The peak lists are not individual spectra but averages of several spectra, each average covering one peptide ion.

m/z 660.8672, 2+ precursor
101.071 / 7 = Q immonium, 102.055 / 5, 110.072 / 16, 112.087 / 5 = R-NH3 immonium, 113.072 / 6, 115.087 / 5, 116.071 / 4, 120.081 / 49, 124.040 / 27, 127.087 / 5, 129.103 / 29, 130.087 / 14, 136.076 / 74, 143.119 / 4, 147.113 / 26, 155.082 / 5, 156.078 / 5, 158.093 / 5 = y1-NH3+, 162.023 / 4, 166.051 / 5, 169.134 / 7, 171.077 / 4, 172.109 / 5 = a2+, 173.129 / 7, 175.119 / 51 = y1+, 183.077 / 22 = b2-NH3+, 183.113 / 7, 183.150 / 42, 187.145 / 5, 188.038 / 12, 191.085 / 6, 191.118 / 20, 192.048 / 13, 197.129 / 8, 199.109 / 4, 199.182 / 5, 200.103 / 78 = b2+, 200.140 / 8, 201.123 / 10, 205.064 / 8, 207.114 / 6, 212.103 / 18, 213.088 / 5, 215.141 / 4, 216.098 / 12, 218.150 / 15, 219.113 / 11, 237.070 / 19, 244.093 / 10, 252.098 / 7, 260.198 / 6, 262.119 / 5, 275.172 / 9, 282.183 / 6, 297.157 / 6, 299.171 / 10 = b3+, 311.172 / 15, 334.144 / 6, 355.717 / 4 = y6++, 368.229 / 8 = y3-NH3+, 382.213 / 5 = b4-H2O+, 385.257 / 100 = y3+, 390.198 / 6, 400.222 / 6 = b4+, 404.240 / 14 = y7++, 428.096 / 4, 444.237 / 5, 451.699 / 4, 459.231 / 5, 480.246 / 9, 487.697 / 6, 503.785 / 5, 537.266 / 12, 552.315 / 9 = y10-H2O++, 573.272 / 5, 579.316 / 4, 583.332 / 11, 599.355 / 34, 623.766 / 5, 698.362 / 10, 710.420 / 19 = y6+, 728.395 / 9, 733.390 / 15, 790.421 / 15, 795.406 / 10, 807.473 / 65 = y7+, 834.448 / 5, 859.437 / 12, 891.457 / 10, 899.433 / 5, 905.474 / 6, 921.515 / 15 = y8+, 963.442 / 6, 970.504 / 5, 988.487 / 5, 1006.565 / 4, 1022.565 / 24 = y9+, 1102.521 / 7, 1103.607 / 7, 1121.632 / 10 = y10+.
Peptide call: AQVTNPPIDPLR - 99%
PTMs: none
Chemical formula: C58H97N17O18
Calculated mass: 1319.7197 Da
Explained intensity: 35%
From protein: Glutamate synthase [NADPH] large chain (gltB, P09831)

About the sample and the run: The analysed material came from Escherichia coli. Peptide fragmentation: HCD.